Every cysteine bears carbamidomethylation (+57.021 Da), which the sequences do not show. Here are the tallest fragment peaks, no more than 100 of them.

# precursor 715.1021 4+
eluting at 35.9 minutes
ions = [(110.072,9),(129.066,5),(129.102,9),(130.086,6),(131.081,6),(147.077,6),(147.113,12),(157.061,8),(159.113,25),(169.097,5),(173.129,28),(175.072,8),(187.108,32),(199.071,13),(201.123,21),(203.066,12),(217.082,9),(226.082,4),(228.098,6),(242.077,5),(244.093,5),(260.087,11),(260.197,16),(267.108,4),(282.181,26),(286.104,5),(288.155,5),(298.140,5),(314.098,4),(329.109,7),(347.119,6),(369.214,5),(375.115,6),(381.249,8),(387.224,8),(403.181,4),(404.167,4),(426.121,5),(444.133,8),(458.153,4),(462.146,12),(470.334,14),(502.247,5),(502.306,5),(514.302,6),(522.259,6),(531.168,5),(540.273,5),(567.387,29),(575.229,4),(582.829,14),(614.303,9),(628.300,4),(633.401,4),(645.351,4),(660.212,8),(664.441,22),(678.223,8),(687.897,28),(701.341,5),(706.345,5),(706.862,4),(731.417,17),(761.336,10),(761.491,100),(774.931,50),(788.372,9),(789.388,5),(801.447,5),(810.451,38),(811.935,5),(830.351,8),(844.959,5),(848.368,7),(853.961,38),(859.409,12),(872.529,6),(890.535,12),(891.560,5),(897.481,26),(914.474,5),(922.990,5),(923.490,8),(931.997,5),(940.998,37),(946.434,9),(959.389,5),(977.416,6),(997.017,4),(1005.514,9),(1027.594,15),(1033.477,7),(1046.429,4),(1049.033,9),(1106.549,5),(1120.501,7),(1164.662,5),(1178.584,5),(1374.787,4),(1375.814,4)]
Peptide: VSLSDGSDSESSSASSPLHHEPPPPLLK [very high, 99%]
Modified residues: none; Explained intensity: 80%; Bond coverage: 22 of 27; Stretches of unproven order: V1-S2, L3-S4, G6-S7, P17-L18, P25-L26
Ion assignments: y7 at 761.49 | y14²⁺ at 774.93 | y16²⁺ at 853.96 | y15²⁺ at 810.45 | y18²⁺ at 941.00 | b2 at 187.11 | y5 at 567.39 | y12²⁺ at 687.90 | int SL-CO at 173.13 | y17²⁺ at 897.48 | b3-H2O at 282.18 | a2 at 159.11 | y6 at 664.44 | int SL at 201.12 | y13²⁺ at 731.42 | y2 at 260.20 | y9 at 1027.59 | y10²⁺ at 582.83 | y4 at 470.33 | int SE-H2O at 199.07 | int SD at 203.07 | y1 at 147.11 | y8 at 890.54 | int SDG at 260.09 | b8 at 761.34 | int SE at 217.08 | int PLHHE at 614.30 | y20²⁺ at 1049.03 | y19²⁺ at 1005.51 | imm H at 110.07 | y1-H2O at 129.10 | int SS at 175.07 | b9-H2O at 830.35 | int SS-H2O at 157.06 | b4 at 387.22 | y7²⁺ at 381.25 | b9 at 848.37 | y9²⁺ at 514.30 | y1-NH3 at 130.09 | b10 at 977.42 | int DGSD at 375.12 | int SDGS at 347.12 | int SS-CO at 147.08 | y8-H2O at 872.53 | int SLS at 288.16 | int SDG-H2O at 242.08 | y16-H2O²⁺ at 844.96 | int PPPPL at 502.31 | b2-H2O at 169.10 | y21²⁺ at 1106.55 | b10-H2O at 959.39 | y10 at 1164.66 | b4-H2O at 369.21 | y23²⁺ at 1178.58 | b5 at 502.25 | y18-H2O²⁺ at 932.00 | y15-H2O²⁺ at 801.45 | b11-H2O at 1046.43 | int HE at 267.11 | b7-H2O at 628.30 | int SLSD at 403.18 | y12 at 1374.79 | int HHE at 404.17

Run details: Experimental condition: run type: standard. For these spectra the fragmentation method was HCD. Material: synthetic peptides.